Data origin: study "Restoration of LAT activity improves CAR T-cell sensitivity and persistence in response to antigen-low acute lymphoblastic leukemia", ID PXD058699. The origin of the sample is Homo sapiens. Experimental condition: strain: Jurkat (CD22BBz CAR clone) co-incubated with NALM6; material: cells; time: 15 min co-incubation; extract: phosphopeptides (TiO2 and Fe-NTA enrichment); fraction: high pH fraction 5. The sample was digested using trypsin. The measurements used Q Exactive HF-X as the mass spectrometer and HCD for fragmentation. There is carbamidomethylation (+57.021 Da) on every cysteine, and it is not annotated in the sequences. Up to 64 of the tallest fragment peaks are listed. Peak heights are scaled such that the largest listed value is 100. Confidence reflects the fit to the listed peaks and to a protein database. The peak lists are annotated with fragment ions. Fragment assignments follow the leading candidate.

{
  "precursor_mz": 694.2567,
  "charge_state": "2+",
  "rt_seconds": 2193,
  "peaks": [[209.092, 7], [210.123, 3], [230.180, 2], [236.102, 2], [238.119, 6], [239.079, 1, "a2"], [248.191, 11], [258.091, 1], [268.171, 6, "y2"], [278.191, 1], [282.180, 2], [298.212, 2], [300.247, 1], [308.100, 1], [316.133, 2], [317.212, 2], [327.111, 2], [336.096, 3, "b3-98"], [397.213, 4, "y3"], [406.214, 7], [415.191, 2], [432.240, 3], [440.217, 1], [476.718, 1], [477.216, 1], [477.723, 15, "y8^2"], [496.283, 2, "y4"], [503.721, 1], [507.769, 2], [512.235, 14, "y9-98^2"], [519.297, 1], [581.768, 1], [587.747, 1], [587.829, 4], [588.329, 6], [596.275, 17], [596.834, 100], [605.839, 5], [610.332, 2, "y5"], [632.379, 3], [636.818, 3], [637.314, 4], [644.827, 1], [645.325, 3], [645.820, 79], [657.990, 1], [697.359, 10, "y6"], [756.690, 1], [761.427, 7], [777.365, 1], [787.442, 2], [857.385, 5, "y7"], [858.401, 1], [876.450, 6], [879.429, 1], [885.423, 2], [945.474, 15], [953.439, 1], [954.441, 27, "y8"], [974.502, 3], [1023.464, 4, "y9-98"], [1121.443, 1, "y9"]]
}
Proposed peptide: S[+79.9663]VS[+79.9663]PCSNVESR[+6.0201] [0.99]
Modified residues: phosphorylation on S1, phosphorylation on S3 and a heavy SILAC label on R11
Formula: C41[13C]6H82N16O26P2S
Explained intensity: 22%
Cleavages seen: 8 of 10
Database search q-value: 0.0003
Species: Homo sapiens
Precursor neutral mass: 1386.499 Da